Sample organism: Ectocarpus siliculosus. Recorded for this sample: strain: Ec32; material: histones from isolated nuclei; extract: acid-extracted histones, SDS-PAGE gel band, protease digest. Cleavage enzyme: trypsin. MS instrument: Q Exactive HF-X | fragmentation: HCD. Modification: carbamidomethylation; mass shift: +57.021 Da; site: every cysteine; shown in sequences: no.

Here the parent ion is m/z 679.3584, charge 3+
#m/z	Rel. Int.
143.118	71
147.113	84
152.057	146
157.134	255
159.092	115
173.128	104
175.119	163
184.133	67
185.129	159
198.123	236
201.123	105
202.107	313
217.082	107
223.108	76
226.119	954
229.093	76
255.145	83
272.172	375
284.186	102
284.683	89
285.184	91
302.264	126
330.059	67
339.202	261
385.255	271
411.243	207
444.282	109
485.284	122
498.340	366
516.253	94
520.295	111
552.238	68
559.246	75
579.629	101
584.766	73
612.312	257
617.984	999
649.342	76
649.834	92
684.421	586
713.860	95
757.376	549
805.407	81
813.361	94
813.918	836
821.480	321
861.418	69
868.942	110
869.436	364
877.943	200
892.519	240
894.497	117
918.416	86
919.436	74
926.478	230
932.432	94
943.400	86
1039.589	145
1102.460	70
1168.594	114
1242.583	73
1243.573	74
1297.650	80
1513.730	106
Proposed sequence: LAPQLSEEEFAHWLLPR (confident)
Formula: C95H142N24O26 | Calculated monoisotopic mass: 2035.0527 Da | Precursor mass error: +0.3 ppm | Share of listed intensity explained: 72% | Bond coverage: 14 of 16 | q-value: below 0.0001 | Precursor neutral mass: 2035.053 Da
Annotated peaks: a2+ (157.134) | Imm-W (159.092) | int. LS-CO (173.128) | y1+ (175.119) | b2+ (185.129) | int. PQ-CO (198.123) | int. LS (201.123) | int. SE (217.082) | int. PQ (226.119) | y2-NH3+ (255.145) | y2+ (272.172) | int. PQL (339.202) | y3+ (385.255) | y6++ (411.243) | y4+ (498.340) | y8++ (520.295) | y15+++ (617.984) | y10++ (649.342) | y5+ (684.421) | y11++ (713.860) | y12++ (757.376) | y13-NH3++ (805.407) | y13++ (813.918) | y6+ (821.480) | y14-H2O++ (868.942) | y14-NH3++ (869.436) | y14++ (877.943) | y7+ (892.519) | y15++ (926.478) | y8+ (1039.589)